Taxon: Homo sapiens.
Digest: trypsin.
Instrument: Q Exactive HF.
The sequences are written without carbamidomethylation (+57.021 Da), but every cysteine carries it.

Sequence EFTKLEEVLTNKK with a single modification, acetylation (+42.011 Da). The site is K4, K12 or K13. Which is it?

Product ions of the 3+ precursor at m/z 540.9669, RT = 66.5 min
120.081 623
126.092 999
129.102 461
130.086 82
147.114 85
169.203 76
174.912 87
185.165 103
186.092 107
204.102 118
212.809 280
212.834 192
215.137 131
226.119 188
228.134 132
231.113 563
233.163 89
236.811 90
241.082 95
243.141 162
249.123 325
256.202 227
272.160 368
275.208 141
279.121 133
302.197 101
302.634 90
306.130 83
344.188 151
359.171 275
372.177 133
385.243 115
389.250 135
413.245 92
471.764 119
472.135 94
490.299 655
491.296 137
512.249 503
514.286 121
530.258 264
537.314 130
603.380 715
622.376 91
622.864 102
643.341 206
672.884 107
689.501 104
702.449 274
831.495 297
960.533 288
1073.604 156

Position of the modification: K4. Written out: EFTK[Acetyl]LEEVLTNKK. The signal assigned to y4 at 490.299, y5 at 603.380 and y7 at 831.495 is compatible with K4 and not with K12. When tested against y4 at 490.299, y5 at 603.380 and y7 at 831.495, the placement at K4 holds and the placement at K13 does not.

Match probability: 99%
What each peak is:
120.08: immonium F
126.09: immonium K(ac)-NH3
129.10: y1-H2O
130.09: y1-NH3
147.11: y1
215.14: internal LT
249.12: a2
272.16: internal TK[Acetyl]
275.21: y2
302.20: y5^2
372.18: internal LEE
385.24: internal TK[Acetyl]L
389.25: y3
471.76: y8-H2O^2
490.30: y4
514.29: internal TK[Acetyl]LE
530.26: b4-H2O
537.31: y9^2
603.38: y5
622.38: y10^2
643.34: b5-H2O
672.88: y11^2
702.45: y6
831.50: y7
960.53: y8
1073.60: y9